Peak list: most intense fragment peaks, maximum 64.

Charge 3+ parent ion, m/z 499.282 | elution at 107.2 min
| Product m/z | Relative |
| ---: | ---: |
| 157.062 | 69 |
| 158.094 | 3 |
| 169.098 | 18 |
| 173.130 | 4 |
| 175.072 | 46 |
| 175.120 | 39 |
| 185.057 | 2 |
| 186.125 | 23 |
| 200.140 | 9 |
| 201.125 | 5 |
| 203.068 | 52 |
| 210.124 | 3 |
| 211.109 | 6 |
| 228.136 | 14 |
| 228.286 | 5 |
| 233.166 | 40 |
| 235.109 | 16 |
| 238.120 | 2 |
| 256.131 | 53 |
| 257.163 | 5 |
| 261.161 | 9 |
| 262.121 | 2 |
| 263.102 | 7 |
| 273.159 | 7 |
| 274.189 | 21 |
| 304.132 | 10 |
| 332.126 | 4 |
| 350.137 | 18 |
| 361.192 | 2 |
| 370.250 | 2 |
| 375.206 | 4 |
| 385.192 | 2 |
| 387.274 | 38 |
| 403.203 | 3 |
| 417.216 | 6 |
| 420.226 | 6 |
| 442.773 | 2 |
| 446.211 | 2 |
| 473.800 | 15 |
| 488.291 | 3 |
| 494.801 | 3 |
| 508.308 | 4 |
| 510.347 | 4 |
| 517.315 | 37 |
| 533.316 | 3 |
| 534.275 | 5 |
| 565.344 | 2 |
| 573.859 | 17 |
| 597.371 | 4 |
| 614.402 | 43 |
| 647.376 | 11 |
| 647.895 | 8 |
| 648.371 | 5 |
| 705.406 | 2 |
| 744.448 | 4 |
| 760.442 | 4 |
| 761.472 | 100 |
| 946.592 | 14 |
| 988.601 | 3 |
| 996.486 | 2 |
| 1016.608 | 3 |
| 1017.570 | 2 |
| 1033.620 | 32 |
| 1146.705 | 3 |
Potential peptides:
* SDFLSK[+57.0215]FNILVR | 0.90
Formula: C69H110N18O19
Monoisotopic mass: 1494.8195 Da
Share of listed intensity explained: 72%
Bonds covered: 10 of 11
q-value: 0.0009
Neutral mass: 1494.824 Da
Annotation: y1-NH3 158.094, LS-CO internal 173.130, a2 175.072, y1 175.120, b2-H2O 185.057, NI-CO internal 200.140, LS internal 201.125, b2 203.068, NI internal 228.136, FL-CO internal 233.166, DF-CO internal 235.109, y2-NH3 257.163, FL internal 261.161, FN internal 262.121, DF internal 263.102, SK[+57.0215] internal 273.159, y2 274.189, b3-H2O 332.126, b3 350.137, y3-NH3 370.250, FNI internal 375.206, y3 387.274, SK[+57.0215]F internal 420.226, y7++ 473.800, FNIL internal 488.291, y8-H2O++ 508.308, y8++ 517.315, FLSK[+57.0215] internal 533.316, SK[+57.0215]FN internal 534.275, y9-NH3++ 565.344, y9++ 573.859, y5-NH3 597.371, y5 614.402, y6-NH3 744.448, y6 761.472, y7 946.592, b8 996.486, y8 1033.620, y9 1146.705

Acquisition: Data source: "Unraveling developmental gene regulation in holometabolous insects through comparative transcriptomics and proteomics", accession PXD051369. Sample: Bombyx mori. Conditions of this sample: material: whole animal; time: egg, freshly laid (white); stage: egg. Proteolytic enzyme: trypsin. Precursors were fragmented using HCD; instrument: Orbitrap Exploris 480.